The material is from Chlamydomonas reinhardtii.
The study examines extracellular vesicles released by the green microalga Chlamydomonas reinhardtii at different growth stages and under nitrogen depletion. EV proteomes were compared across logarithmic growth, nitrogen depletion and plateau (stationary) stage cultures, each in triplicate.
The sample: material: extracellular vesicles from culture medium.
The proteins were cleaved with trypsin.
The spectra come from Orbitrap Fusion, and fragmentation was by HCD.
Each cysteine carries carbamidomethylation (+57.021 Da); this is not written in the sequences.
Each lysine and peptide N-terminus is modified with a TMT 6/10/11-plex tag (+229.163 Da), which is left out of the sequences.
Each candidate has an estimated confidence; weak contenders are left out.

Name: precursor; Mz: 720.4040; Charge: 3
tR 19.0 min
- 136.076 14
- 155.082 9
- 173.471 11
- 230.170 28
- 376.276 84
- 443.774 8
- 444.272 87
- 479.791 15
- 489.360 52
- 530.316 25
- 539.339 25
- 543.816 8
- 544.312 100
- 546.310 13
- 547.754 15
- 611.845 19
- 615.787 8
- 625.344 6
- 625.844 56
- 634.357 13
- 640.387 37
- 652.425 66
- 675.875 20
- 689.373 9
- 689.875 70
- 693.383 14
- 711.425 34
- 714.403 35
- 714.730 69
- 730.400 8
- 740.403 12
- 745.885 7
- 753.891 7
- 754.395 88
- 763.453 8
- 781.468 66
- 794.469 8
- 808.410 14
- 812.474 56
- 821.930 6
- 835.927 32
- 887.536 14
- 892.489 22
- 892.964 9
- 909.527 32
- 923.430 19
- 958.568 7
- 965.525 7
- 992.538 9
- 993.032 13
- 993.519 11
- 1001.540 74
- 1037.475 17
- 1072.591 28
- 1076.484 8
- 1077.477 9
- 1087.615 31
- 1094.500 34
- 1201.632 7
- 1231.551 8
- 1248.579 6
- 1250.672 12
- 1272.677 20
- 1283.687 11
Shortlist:
1. KANDAEYQEYIK | very strong
Chemical formula: C89[13C]12H158N19[15N]3O29
Precursor mass error: +1.1 ppm
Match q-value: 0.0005
Protein: Uncharacterized protein (CHLRE_11g478800v5, A0A2K3D8I4)
Observed mass: 2158.190 Da
Stretches of unproven order: K1-D4
Assigned peaks: 136.076 is Imm-Y; 230.170 is intact tag; 376.276 is y1; 444.272 is b4++; 479.791 is b5++; 489.360 is y2; 544.312 is b6++; 625.844 is b7++; 652.425 is y3; 689.875 is b8++; 714.403 is p-H2O+++; 714.730 is p-NH3+++; 745.885 is b9-NH3++; 754.395 is b9++; 763.453 is y4-H2O; 781.468 is y4; 835.927 is b10++; 887.536 is b4; 909.527 is y5; 958.568 is b5; 1072.591 is y6; 1087.615 is b6; 1201.632 is y7; 1250.672 is b7; 1272.677 is y8